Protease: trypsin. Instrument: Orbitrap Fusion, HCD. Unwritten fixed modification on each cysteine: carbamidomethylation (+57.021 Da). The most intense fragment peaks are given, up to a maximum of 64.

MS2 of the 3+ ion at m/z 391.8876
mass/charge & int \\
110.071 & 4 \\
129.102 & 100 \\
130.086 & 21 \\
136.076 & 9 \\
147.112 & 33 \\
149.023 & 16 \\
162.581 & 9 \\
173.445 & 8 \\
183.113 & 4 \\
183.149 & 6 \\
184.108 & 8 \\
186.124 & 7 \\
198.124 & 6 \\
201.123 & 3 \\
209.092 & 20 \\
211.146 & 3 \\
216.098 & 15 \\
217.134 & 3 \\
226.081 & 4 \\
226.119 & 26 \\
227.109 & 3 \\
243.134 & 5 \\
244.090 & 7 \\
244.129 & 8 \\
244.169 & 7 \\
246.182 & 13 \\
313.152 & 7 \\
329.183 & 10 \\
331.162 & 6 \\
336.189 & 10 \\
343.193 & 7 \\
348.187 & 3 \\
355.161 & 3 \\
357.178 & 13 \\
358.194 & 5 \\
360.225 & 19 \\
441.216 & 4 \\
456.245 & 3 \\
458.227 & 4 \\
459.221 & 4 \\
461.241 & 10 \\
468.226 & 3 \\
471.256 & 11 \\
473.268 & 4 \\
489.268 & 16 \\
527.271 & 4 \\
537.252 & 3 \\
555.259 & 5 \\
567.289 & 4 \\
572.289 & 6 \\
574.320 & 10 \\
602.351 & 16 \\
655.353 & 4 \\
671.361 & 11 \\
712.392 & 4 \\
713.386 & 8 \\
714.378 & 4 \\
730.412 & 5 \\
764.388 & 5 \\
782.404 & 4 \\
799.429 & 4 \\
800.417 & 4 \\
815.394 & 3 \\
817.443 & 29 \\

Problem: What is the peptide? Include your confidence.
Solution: LDKSQLENVK [near certain, 99%]

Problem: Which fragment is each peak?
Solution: {"y1": 147.112, "y2": 246.182, "y3": 360.225, "y4": 489.268, "y5": 602.351, "y6": 730.412, "y7": 817.443, "y8 2+": 473.268, "y1-H2O": 129.102, "y1-NH3": 130.086, "y4-H2O": 471.256, "y6-NH3": 713.386, "y7-H2O": 799.429, "y7-NH3": 800.417, "a2": 201.123, "int(DKS-H2O)": 313.152, "int(SQL)": 329.183, "int(DKS)": 331.162, "int(LEN)": 357.178, "int(LENV)": 456.245, "int(SQLE)": 458.227, "int(DKSQ)": 459.221}

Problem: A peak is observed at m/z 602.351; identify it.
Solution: m/z 602.351 is identified as y5, representing the last 5 residues (LENVK), charge 1+.

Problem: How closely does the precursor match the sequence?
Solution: The computed m/z is 391.8873; the error is therefore +0.7 ppm.